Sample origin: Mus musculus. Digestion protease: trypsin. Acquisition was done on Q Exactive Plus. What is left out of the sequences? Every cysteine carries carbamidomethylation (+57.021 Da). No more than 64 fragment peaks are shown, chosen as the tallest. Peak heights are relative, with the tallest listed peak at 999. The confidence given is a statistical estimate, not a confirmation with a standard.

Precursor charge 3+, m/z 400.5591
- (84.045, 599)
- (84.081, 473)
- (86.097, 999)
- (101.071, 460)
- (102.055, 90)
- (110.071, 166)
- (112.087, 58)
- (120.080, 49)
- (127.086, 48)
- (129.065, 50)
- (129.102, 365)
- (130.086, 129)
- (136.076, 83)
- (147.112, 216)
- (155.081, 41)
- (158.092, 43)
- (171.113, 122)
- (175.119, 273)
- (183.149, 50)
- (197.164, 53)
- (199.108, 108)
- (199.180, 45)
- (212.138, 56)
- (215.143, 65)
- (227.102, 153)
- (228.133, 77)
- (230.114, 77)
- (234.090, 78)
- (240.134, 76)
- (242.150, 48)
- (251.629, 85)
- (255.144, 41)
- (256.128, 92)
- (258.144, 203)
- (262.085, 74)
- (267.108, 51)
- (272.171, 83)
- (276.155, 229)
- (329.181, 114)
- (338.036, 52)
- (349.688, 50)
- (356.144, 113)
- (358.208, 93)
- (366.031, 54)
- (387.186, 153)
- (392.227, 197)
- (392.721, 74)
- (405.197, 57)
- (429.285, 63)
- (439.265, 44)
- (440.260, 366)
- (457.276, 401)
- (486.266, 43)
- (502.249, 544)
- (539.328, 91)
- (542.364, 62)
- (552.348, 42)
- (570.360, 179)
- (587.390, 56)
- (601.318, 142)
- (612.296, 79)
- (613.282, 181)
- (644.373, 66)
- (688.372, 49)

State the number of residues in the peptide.
A total of 10 residues.

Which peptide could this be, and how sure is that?
- KTQVLQPEEK 99%

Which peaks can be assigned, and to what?
147.112 y1, 276.155 y2, 405.197 y3, 502.249 y4, 251.629 y4(2+), 358.208 b3, 457.276 b4, 570.360 b5, 129.102 y1-18, 130.086 y1-17, 258.144 y2-18, 387.186 y3-18, 612.296 y5-18, 613.282 y5-17, 212.138 b2-18, 439.265 b4-18, 552.348 b5-18, 542.364 a5, 329.181 internal-TQV, 356.144 internal-PEE, 84.045 imm E-18, 84.081 imm K-17, 86.097 imm L/I, 101.071 imm Q, 102.055 imm E

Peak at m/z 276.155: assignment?
The m/z 276.155 peak is y2, meaning the last 2 residues (EK), charge 1+.

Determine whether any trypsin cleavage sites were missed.
missed=1; after K1.

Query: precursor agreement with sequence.
That is an error of -0.2 ppm, since the calculated m/z is 400.5592.